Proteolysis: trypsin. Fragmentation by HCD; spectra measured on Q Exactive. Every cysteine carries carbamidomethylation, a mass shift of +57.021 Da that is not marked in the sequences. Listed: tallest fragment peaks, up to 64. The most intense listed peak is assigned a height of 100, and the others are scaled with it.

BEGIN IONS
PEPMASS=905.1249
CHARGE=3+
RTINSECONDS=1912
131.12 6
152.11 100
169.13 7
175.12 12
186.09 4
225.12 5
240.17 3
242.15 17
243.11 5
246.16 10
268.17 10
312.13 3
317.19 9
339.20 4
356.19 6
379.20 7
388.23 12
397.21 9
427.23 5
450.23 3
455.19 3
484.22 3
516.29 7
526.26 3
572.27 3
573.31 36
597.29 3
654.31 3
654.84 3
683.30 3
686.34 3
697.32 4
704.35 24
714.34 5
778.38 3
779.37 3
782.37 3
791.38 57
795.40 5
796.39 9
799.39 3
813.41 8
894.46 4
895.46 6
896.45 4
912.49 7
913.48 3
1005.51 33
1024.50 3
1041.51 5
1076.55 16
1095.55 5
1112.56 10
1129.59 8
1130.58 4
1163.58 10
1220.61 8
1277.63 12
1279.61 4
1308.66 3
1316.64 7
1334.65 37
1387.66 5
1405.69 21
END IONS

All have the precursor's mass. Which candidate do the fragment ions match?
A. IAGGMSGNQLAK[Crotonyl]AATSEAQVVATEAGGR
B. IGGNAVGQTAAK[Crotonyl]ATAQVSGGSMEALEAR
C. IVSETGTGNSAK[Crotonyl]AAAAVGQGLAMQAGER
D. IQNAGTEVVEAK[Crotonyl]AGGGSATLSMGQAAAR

Answer D: IQNAGTEVVEAK[Crotonyl]AGGGSATLSMGQAAAR. b and y ions matched in the spectrum: 2 for A, 5 for B, 1 for C and 24 for D.

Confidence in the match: almost certain, 99%
Ion assignments: 175.12 (y1) | 186.09 (internal NA) | 225.12 (b2-NH3) | 240.17 (internal AK[Crotonyl]-CO) | 242.15 (b2) | 243.11 (internal QN) | 246.16 (y2) | 268.17 (internal AK[Crotonyl]) | 317.19 (y3) | 339.20 (internal AK[Crotonyl]A) | 356.19 (b3) | 379.20 (internal EAK[Crotonyl]-H2O) | 388.23 (y4) | 397.21 (internal EAK[Crotonyl]) | 427.23 (b4) | 516.29 (y5) | 573.31 (y6) | 654.84 (b12^2) | 697.32 (b7-NH3) | 704.35 (y7) | 714.34 (b7) | 791.38 (y8) | 795.40 (b8-H2O) | 796.39 (b8-NH3) | 813.41 (b8) | 894.46 (b9-H2O) | 895.46 (b9-NH3) | 896.45 (b19-H2O^2) | 912.49 (b9) | 1005.51 (y10) | 1024.50 (b10-NH3) | 1041.51 (b10) | 1076.55 (y11) | 1112.56 (b11) | 1163.58 (y12) | 1220.61 (y13) | 1277.63 (y14) | 1316.64 (y15-H2O) | 1334.65 (y15) | 1405.69 (y16)